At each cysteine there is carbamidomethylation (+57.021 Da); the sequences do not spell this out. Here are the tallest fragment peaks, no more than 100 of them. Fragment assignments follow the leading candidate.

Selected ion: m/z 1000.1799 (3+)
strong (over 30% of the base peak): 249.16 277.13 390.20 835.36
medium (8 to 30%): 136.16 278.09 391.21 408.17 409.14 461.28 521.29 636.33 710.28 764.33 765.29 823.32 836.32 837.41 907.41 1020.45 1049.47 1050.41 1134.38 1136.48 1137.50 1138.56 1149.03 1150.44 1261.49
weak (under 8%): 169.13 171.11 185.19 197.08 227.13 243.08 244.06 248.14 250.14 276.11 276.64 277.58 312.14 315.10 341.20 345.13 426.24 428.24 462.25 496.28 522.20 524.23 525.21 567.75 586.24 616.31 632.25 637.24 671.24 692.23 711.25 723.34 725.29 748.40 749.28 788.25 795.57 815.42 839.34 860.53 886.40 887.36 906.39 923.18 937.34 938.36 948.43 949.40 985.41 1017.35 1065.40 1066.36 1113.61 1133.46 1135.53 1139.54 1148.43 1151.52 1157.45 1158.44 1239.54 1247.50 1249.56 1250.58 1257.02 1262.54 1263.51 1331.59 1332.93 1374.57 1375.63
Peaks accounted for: y2 = 248.14; y3 = 408.17; y4 = 521.29; y5 = 636.33; y6 = 764.33; y7 = 835.36; y8 = 948.43; y9 = 1049.47; y10 = 1136.48; y11 = 1249.56; y15++ = 860.53; b2 = 277.13; b3 = 390.20; b5 = 586.24; a2 = 249.16; a4 = 461.28; y21-NH3++ or y21-H2O++ = 1149.03; Y immonium = 136.16; b3 13C = 391.21; y3 13C = 409.14; y4 13C = 522.20; y5 13C = 637.24; y10 13C = 1137.50; y11 13C = 1250.58
Peptide: LYLVPVPDHSSADLNQLSTIAQDICTK
Confidence in the match: 0.99
Formula: C131H212N34O44S
Monoisotopic mass: 2997.5117 Da
Mass error: +2.0 ppm
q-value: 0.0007
Taxon: Trichodesmium erythraeum
Order not fixed by the main ion series: L1-Y2, V4-P5, V6-A12, D13-Q16, T26-K27

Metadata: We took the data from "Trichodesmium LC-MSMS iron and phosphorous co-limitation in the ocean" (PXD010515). Sample origin: Trichodesmium erythraeum IMS101. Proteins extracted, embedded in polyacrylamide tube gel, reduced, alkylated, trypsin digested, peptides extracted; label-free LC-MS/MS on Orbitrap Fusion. Recorded for this sample: strain: IMS101. Peptides were generated by digestion with trypsin. Mass spectrometer: Orbitrap Fusion. Fragments were measured at unit resolution, so match them within 0.5 m/z.